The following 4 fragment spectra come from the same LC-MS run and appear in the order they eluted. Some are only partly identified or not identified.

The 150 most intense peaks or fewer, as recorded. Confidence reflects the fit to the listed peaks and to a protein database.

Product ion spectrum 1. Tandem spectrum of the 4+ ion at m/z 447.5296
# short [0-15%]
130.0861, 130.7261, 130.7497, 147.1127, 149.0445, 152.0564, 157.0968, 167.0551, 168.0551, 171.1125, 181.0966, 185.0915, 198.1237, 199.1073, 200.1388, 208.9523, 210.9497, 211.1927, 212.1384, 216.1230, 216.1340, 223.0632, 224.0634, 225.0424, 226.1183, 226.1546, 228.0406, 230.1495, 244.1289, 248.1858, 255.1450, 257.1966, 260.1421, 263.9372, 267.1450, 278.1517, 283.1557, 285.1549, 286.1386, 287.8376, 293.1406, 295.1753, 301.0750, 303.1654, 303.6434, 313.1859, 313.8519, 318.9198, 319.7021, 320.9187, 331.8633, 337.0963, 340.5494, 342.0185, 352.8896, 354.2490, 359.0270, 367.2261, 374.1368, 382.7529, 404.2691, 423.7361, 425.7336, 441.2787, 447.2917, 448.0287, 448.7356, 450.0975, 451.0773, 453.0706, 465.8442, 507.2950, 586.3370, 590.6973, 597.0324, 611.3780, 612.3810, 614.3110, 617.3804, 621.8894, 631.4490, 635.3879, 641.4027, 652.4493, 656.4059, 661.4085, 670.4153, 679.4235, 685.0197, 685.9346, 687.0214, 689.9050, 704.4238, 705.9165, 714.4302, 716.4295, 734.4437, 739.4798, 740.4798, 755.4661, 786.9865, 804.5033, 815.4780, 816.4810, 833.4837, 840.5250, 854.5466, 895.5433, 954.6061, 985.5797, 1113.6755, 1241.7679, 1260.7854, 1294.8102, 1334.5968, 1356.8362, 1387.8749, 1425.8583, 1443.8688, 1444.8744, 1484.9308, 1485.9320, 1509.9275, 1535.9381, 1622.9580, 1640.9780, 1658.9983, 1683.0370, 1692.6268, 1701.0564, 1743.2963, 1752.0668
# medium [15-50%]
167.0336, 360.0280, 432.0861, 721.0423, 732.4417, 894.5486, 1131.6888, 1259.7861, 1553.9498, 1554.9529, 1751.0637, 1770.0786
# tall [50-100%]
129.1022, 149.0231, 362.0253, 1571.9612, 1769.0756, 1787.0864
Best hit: SKSPKKGLKTPKTKMK, probability 99%
Mods: none | Precursor error: +1.7 ppm | Source protein: Tyrosine-protein kinase BAZ1B (BAZ1B, Q9UIG0) | Order taken from the database: S1-K2, G7-K9, T13-K14
Peak annotations: y1+ (147.1127) | y2+ (278.1517) | y4+ (507.2950) | y5+ (635.3879) | y6+ (732.4417) | y7+ (833.4837) | y10+ (1131.6888) | y11+ (1259.7861) | y12+ (1387.8749) | y13+ (1484.9308) | y14+ (1571.9612) | b2+ (216.1340) | b3+ (303.1654) | b6+ (656.4059) | b9+ (954.6061) | b14+ (1509.9275) | b15+ (1640.9780) | y1-H2O+ (129.1022) | y1-NH3+ (130.0861) | y2-H2O+ (260.1421) | y5-H2O+ (617.3804) | y6-H2O+ (714.4302) | y7-H2O+ (815.4780) | y10-H2O+ (1113.6755) | y11-H2O+ (1241.7679) | y12-NH3++ (685.9346) | y14-H2O+ (1553.9498) | y15-NH3+ (1683.0370) | b2-H2O+ (198.1237) | b2-NH3+ (199.1073) | b3-H2O+ (285.1549) | b3-NH3+ (286.1386) | b6-H2O++ (319.7021) | b15-H2O+ (1622.9580) | parent+ (1787.0864) | int. KSP-H2O (295.1753) | int. KSP (313.1859) | int. PKK (354.2490) | int. KSPK (441.2787) | int. PKTKM (586.3370) | int. PKKGLK (652.4493) | y7-H2O+ isotope (816.4810) | y11+ isotope (1260.7854) | y13+ isotope (1485.9320) | y14-H2O+ isotope (1554.9529)

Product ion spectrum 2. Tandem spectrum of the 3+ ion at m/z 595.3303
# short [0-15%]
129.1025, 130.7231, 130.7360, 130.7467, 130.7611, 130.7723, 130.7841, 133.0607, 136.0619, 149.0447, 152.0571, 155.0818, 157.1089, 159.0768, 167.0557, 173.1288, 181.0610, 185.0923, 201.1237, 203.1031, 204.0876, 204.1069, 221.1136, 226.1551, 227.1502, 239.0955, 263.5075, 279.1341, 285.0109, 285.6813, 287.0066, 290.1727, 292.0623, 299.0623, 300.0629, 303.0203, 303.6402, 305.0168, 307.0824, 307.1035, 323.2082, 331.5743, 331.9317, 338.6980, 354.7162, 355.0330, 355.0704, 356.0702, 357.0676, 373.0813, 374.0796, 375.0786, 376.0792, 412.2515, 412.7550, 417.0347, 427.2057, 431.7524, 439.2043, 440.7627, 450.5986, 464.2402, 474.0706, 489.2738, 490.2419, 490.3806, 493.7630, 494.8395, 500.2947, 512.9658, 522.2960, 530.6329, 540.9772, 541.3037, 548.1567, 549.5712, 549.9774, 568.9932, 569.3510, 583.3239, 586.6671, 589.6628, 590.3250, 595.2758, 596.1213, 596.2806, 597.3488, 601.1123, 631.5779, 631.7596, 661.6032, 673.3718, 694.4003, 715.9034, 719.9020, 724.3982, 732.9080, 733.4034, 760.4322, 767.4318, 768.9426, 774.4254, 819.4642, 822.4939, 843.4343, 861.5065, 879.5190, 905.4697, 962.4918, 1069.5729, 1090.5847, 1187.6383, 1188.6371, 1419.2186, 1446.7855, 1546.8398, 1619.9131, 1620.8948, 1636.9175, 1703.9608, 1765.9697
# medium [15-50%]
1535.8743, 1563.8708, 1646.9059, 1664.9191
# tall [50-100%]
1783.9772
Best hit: RKASGPPKGPSRASSVTT, probability 90%
Mods: none | Precursor error: -0.5 ppm | Source protein: Cysteine-rich protein 2 (CRIP2, P52943) | Order taken from the database: R1-G5, P10-S15
Peak annotations: y2+ (221.1136) | y9+ (905.4697) | y10+ (962.4918) | y11+ (1090.5847) | y12+ (1187.6383) | b5+ (500.2947) | b6+ (597.3488) | b7+ (694.4003) | b8+ (822.4939) | b9+ (879.5190) | b15++ (732.9080) | b16+ (1563.8708) | b17+ (1664.9191) | y2-H2O+ (203.1031) | b6-H2O++ (290.1727) | b7-H2O++ (338.6980) | b9-H2O+ (861.5065) | b9-NH3++ (431.7524) | b15-H2O+ (1446.7855) | b15-NH3++ (724.3982) | b16-NH3+ (1546.8398) | b17-H2O+ (1646.9059) | a6+ (569.3510) | a16+ (1535.8743) | a17+ (1636.9175) | parent+ (1783.9772) | int. GP (155.0818) | int. AS (159.0768) | int. VT-CO (173.1288) | int. PS (185.0923) | int. VT (201.1237) | int. PK (226.1551) | int. PPK (323.2082) | y2-H2O+ isotope (204.1069) | b15++ isotope (733.4034) | y12+ isotope (1188.6371)

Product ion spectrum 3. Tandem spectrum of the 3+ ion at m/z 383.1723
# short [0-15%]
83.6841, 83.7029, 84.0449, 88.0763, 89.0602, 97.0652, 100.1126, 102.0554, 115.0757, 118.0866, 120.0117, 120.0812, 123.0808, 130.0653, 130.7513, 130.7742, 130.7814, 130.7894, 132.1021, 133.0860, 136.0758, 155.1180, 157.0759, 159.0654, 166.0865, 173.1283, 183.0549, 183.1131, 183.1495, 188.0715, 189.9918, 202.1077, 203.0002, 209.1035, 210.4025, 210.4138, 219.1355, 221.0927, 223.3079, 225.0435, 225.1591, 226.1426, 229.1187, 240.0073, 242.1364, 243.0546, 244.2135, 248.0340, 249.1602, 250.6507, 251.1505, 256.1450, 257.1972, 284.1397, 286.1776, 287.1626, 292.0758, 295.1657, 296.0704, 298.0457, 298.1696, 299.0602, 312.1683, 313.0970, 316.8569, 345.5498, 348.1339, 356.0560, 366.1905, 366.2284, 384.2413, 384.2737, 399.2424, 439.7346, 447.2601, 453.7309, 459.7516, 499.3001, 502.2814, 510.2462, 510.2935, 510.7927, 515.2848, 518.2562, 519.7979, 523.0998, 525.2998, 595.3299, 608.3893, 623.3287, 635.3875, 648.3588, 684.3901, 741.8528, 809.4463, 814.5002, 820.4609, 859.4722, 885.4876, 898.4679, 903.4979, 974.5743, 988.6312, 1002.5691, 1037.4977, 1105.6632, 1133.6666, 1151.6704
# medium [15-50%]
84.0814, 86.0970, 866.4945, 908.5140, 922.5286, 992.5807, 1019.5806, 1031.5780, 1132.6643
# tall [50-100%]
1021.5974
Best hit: no peptide assigned

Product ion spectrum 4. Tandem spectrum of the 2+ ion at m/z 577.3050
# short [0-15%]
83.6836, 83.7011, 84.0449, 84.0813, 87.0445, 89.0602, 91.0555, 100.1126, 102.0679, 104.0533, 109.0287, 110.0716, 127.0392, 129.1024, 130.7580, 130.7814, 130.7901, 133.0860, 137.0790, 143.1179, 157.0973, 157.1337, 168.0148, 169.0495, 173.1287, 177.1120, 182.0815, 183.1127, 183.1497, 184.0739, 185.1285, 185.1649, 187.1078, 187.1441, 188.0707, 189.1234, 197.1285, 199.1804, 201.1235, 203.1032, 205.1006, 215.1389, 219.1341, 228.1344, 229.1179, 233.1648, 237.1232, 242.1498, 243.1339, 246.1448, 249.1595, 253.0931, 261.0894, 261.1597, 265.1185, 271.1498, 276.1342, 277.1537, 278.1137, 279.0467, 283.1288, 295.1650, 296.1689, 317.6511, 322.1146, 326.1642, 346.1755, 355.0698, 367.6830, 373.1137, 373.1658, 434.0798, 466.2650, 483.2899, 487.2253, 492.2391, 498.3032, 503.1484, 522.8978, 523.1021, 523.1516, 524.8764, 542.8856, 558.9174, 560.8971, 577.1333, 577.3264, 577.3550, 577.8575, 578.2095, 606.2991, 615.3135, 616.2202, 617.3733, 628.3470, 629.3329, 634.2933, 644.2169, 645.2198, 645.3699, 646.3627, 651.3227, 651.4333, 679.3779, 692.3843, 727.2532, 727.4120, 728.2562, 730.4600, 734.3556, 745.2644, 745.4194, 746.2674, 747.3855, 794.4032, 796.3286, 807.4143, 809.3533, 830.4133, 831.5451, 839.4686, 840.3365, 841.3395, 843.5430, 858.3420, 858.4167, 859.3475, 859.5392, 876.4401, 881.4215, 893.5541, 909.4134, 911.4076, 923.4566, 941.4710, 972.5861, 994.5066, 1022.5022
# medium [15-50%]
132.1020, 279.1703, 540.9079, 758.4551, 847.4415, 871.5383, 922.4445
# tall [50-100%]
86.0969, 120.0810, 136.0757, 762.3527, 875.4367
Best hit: NRESFQIFL, probability 80%
Peak annotations: y1+ (132.1020) | y2+ (279.1703) | b2+ (271.1498) | b4+ (487.2253) | b5+ (634.2933) | b5++ (317.6511) | b6+ (762.3527) | b7+ (875.4367) | b8+ (1022.5022) | y2-H2O+ (261.1597) | b6-NH3++ (373.1658) | b7-NH3+ (858.4167) | a5+ (606.2991) | a6+ (734.3556) | a7+ (847.4415) | a8+ (994.5066) | imm. E-H2O (84.0449) | imm. L/I (86.0969) | imm. F (120.0810) | b7+ isotope (876.4401)

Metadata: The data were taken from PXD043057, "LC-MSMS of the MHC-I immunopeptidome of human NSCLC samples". In terms of species, the sample is from Homo sapiens. Sample details: material: lung tumor tissue; clinical group: non-small cell lung carcinoma; extract: MHC class I immunoprecipitation (W6/32), eluted peptides. Measurement was carried out with no protease digestion. The mass spectrometer used for acquisition was orbitrap.